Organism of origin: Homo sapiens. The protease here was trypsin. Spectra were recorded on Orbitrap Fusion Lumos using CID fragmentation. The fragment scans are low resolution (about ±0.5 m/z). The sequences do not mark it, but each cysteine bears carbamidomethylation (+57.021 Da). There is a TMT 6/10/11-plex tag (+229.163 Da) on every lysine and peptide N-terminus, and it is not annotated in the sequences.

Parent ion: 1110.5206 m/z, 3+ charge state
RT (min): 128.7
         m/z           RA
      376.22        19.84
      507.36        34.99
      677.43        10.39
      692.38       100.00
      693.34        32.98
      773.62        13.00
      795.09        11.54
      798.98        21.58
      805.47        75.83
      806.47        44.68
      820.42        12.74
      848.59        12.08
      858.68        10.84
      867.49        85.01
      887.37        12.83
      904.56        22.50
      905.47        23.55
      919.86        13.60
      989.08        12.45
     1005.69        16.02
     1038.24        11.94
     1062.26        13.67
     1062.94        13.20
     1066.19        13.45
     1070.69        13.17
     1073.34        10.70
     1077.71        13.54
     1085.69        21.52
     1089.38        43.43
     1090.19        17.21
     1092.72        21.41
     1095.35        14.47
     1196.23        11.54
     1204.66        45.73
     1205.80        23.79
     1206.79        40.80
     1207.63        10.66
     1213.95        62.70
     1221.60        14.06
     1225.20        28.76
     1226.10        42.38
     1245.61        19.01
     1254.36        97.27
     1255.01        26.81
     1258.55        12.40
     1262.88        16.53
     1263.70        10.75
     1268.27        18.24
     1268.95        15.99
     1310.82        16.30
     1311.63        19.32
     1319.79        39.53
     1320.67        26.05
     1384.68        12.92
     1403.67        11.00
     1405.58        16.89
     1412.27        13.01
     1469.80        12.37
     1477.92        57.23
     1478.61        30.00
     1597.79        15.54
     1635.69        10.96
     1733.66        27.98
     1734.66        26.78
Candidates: {"ASPDGYDCYFDNVGGEFSNTVIGQMK": 0.99}
Formula: C140[13C]8H219N33[15N]2O48S2
Calculated mass: 3328.5422 Da
Error: -0.7 ppm
Intensity explained: 63%
Cleavages seen: 15 of 25
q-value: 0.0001
Observed mass: 3328.540 Da
Stretches of unproven order: A1-Y6, D7-C8, G14-E16, S18-N19, G23-Q24
Peak annotations:
376.22,y1
507.36,y2
677.43,y10(2+)
692.38,y4
693.34,y4+i
798.98,y13(2+)
805.47,y5
806.47,y5+i
820.42,b6
848.59,y14(2+)
867.49,b13(2+)
904.56,y6
905.47,y15(2+)
989.08,b16(2+)
1005.69,y7
1062.94,b17(2+)
1095.35,b8
1204.66,b20-H2O(2+)
1206.79,y9
1207.63,y9+i
1213.95,b20(2+)
1254.36,b21-H2O(2+)
1258.55,b9
1310.82,b22-H2O(2+)
1319.79,b22(2+)
1405.58,b10
1412.27,b24(2+)
1477.92,b25(2+)
1733.66,b13
1734.66,b13+i